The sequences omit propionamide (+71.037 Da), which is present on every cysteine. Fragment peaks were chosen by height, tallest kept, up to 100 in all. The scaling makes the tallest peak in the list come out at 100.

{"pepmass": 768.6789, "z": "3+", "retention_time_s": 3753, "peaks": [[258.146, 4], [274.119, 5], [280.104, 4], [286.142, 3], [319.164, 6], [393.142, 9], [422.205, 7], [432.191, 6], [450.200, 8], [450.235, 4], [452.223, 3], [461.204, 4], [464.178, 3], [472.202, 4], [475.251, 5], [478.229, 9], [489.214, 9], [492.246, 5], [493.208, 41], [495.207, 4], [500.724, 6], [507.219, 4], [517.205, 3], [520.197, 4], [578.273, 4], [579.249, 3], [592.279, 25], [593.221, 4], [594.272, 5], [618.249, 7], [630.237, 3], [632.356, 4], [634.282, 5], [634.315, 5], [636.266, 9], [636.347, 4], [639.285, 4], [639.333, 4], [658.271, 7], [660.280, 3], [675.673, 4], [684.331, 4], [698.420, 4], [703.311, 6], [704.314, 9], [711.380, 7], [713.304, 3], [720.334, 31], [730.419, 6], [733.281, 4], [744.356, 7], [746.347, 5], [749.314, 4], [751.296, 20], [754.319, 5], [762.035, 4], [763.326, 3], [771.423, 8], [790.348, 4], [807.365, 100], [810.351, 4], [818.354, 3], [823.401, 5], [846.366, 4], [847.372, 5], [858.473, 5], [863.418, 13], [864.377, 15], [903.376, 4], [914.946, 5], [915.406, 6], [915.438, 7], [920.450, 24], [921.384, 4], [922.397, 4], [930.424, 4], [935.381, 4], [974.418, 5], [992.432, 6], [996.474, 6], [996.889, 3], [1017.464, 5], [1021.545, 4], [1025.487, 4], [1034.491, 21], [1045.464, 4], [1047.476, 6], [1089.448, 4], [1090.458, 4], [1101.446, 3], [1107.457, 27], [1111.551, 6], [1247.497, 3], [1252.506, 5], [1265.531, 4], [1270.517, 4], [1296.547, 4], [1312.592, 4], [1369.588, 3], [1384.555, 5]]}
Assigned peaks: {"807.365": "y7", "493.208": "y4", "720.334": "y6", "1107.457": "b12", "592.279": "y5", "920.450": "y8", "1034.491": "y9", "751.296": "b8", "864.377": "b9", "636.266": "b7", "393.142": "internal DYN", "489.214": "b6-H2O", "478.229": "internal YNLS", "450.200": "b5", "422.205": "a5", "618.249": "b7-H2O", "319.164": "y3", "992.432": "b11", "432.191": "b5-H2O", "703.311": "y6-NH3", "1252.506": "b13-H2O", "1384.555": "b14", "1017.464": "y9-NH3", "974.418": "b11-H2O", "507.219": "b6", "790.348": "y7-NH3", "846.366": "b9-H2O", "1090.458": "b12-H2O 13C", "921.384": "b10", "903.376": "b10-H2O", "1270.517": "b13", "1312.592": "y11", "1089.448": "b12-H2O", "733.281": "b8-H2O", "517.205": "internal QVCD", "464.178": "internal ADYN", "286.142": "internal DLG", "452.223": "y8-NH3 2+"}
Assignment: TGGAYGEDLGADYNLSQVCDGK
Certainty: confident
Modified residues: only the fixed ones; Elemental formula: C96H146N26O38S; Calculated mass: 2303.0012 Da; Cleavages seen: 15 of 21; Protein match: Fatty acid synthase (FASN, P49327); Protein positions: 2450-2471; Species: Homo sapiens; Observed mass: 2303.015 Da

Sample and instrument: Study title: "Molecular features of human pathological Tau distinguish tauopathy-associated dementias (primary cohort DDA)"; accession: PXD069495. Source species: Homo sapiens. The protein sample was treated with trypsin for digestion. Instrument used: timsTOF Pro.